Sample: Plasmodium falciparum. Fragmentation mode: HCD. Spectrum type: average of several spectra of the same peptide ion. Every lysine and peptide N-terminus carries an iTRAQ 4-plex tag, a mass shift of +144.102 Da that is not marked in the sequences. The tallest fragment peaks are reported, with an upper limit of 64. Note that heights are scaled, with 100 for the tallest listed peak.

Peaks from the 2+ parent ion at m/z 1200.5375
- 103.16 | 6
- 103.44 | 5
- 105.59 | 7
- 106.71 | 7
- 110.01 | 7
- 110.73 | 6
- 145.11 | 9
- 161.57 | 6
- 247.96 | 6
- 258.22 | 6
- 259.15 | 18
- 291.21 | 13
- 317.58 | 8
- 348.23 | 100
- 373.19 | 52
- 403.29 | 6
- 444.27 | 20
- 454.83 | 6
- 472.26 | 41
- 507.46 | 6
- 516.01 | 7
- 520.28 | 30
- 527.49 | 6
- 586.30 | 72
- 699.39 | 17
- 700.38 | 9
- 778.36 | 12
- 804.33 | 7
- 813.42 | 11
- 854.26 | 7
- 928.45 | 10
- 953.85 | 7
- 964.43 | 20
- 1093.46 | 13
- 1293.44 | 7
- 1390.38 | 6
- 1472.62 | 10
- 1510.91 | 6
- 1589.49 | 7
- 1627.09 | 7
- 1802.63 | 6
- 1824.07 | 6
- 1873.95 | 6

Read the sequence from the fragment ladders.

Charge 2+ and m/z 1200.5375 put the neutral mass of the precursor at 2399.060 Da.

y ladder (C-terminus first), start = water + proton (19.018):
y1 291.21: +272.19 = K(+144.10)
y2 348.23: +57.02 = G
y4 520.28: +172.05 = tentatively D + G, order unknown
y6 778.36: +258.08 = possibly E + E
y? 964.43: +186.07 = tentatively W, or A + D, or E + G, order unknown
y? 1093.46: +129.03 = E
y? 1472.62: +379.16 = a gap of unknown composition
Delta mass, final y ion to intact peptide (MH+): 927.45 = a gap of unknown composition

The b series is read from the N-terminus and starts from a proton (1.007):
b1 259.15: +258.14 = N with the terminal +144.10
b2 373.19: +114.04 = N
b3 472.26: +99.07 = V
b4 586.30: +114.04 = N
b5 699.39: +113.09 = L/I
b6 813.42: +114.03 = N
b7 928.45: +115.03 = D

Putting the steps together: NNVNLND{379.16}E{186.07}{258.08}{172.05}GK. This is not a full sequence. Leu and Ile weigh the same, so both are written L.

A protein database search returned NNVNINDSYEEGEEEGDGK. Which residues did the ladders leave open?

379.16 Da is SYE, whose residues add up to 379.138.
186.07 Da is GE, whose residues add up to 186.064.
258.08 Da is EE, whose residues add up to 258.085.
172.05 Da is GD, whose residues add up to 172.048.
Total: 2399.060 Da calculated, 2399.060 Da from the precursor.

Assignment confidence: 0.99
Peak assignments:
291.21 → y1+
348.23 → y2+
520.28 → y4+
778.36 → y6+
964.43 → y8+
1093.46 → y9+
1472.62 → y12+
259.15 → b1+
373.19 → b2+
472.26 → b3+
586.30 → b4+
699.39 → b5+
813.42 → b6+
928.45 → b7+
444.27 → a3+
145.11 → intact tag